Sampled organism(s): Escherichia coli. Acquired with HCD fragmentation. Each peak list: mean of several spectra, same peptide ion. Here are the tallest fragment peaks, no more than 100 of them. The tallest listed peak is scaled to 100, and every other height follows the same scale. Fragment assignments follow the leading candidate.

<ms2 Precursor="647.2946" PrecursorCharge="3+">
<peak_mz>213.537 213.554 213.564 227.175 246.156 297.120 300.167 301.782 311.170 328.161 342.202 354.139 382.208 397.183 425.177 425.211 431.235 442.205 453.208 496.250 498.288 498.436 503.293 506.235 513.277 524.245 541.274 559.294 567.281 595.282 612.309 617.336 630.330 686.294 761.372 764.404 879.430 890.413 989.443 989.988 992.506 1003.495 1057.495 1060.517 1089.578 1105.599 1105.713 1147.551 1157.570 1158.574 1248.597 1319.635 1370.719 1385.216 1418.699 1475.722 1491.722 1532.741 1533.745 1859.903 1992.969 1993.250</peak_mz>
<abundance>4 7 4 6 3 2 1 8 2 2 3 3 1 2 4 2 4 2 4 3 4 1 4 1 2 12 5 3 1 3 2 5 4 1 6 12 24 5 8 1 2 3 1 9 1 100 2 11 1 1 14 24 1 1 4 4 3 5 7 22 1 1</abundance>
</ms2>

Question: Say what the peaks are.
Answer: 246.156 (y2), 300.167 (y3-NH3), 328.161 (b4), 425.177 (b6-NH3), 431.235 (y4), 442.205 (b6), 513.277 (a7), 524.245 (b7-NH3), 541.274 (b7), 559.294 (y5), 595.282 (b8-NH3), 612.309 (b8), 630.330 (y6), 761.372 (y7), 890.413 (y8), 1003.495 (y9), 1060.517 (y10), 1147.551 (y11)

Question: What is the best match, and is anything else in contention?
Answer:
#1 AANAGGVAT(ph)SGLEMAQNAAR (90%)
#2 AANAGGVATS(ph)GLEMAQNAAR (5%)
Too few site-determining ions to place the modification firmly.